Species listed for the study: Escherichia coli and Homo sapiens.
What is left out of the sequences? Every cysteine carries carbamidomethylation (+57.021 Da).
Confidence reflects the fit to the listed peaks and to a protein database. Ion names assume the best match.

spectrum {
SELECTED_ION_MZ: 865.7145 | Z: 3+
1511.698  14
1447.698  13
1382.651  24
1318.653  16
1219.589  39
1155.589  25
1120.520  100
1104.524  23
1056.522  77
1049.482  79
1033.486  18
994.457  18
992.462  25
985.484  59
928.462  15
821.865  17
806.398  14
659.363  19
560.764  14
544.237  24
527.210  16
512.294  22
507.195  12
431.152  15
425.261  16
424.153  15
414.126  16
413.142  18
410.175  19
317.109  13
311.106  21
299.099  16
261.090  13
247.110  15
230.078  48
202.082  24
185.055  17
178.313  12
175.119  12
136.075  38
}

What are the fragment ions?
{"imm(Y)": 136.075, "y1+": 175.119, "a2+": 202.082, "b2+": 230.078, "internal M[Oxidation]V": 247.110, "internal ME": 261.090, "b3-H2O+": 299.099, "internal YM[Oxidation]": 311.106, "b3+": 317.109, "internal YM[Oxidation]V": 410.175, "b4-H2O+": 413.142, "b4-NH3+": 414.126, "internal MEY": 424.153, "y3+": 425.261, "b4+": 431.152, "internal M[Oxidation]VME": 507.195, "y4+": 512.294, "b5-NH3+": 527.210, "b5+": 544.237, "y10++": 560.764, "y5+": 659.363, "y6+": 806.398, "y14++": 821.865, "y8-CH4SO+": 928.462, "y9-CH4SO+": 985.484, "y8+": 992.462, "y9+": 1049.482, "y10-CH4SO+": 1056.522, "y10+": 1120.520, "y11-CH4SO+": 1155.589, "y11+": 1219.589, "y12-CH4SO+": 1318.653, "y12+": 1382.651, "y13-CH4SO+": 1447.698, "y13+": 1511.698}

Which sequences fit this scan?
{"DNSNLYM[Oxidation]VMEYVAGGEM[Oxidation]FSHLR": "highly likely", "DNSNLYMVM[Oxidation]EYVAGGEM[Oxidation]FSHLR": "less likely"}

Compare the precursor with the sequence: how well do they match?
The deviation from the calculated m/z of 865.7153 is -0.9 ppm.

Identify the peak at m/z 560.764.
m/z 560.764 = y10++; the last 10 residues (AGGEMFSHLR), charge 2+.